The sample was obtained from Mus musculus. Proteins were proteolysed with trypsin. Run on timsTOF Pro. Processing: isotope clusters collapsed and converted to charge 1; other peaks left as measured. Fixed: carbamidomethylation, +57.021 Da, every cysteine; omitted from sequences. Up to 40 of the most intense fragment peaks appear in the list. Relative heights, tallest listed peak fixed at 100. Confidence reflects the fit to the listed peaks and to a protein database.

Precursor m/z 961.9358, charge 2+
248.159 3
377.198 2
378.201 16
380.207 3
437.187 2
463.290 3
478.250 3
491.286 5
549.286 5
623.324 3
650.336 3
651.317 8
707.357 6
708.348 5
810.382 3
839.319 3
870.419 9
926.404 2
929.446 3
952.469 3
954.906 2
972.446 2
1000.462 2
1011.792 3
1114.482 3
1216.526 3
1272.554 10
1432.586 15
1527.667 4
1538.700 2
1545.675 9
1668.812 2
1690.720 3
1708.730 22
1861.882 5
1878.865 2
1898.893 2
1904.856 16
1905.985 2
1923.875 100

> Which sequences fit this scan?
1. TLYLCGTDEYGTATETK [near certain]

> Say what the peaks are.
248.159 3 y2
377.198 2 y3
378.201 16 b3
380.207 3 ?
437.187 2 int(YLC)
463.290 3 a4
478.250 3 y4
491.286 5 b4
549.286 5 y5
623.324 3 a5
650.336 3 y6
651.317 8 b5
707.357 6 y7
708.348 5 b6
810.382 3 ?
839.319 3 ?
870.419 9 y8
926.404 2 ?
929.446 3 ?
952.469 3 ?
954.906 2 ?
972.446 2 ?
1000.462 2 ?
1011.792 3 ?
1114.482 3 y10
1216.526 3 b10
1272.554 10 y12
1432.586 15 y13
1527.667 4 y14-H2O
1538.700 2 ?
1545.675 9 y14
1668.812 2 ?
1690.720 3 y15-H2O
1708.730 22 y15
1861.882 5 ?
1878.865 2 ?
1898.893 2 ?
1904.856 16 ?
1905.985 2 ?
1923.875 100 ?

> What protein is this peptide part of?
Methionine--tRNA ligase, cytoplasmic (Mars1, Q68FL6), residues 307 to 323.

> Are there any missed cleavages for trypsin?
It has none.

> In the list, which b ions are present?
b3, b4, b5, b6 and b10.